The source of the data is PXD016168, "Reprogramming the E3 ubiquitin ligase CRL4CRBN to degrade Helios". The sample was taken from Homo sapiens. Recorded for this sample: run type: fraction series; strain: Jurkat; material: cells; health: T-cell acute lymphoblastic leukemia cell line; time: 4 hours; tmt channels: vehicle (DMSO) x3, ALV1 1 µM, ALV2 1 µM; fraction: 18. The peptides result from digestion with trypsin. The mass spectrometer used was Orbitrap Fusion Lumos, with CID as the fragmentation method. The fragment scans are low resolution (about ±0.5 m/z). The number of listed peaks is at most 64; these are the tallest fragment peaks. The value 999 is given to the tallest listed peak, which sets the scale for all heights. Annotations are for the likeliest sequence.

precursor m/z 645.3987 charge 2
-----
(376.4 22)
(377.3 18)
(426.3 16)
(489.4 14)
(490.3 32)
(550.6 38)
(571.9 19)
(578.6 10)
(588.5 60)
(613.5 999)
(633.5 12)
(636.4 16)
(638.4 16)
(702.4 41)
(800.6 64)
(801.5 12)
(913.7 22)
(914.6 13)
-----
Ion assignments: y1 = 376.4 | y2 = 489.4 | y3 = 588.5 | y5 = 800.6 | y6 = 913.7 | b2 = 490.3 | b4 = 702.4
Top candidate: [+229.1629]-M[+15.9949]LPDVLK[+229.1629]
ID confidence: almost certain
Molecular formula: C53[13C]8H106N10[15N]2O15S | Calculated mass: 1288.7830 Da | Error: -0.1 ppm | Share of listed intensity explained: 18% | Taxon: Homo sapiens | Neutral mass: 1288.783 Da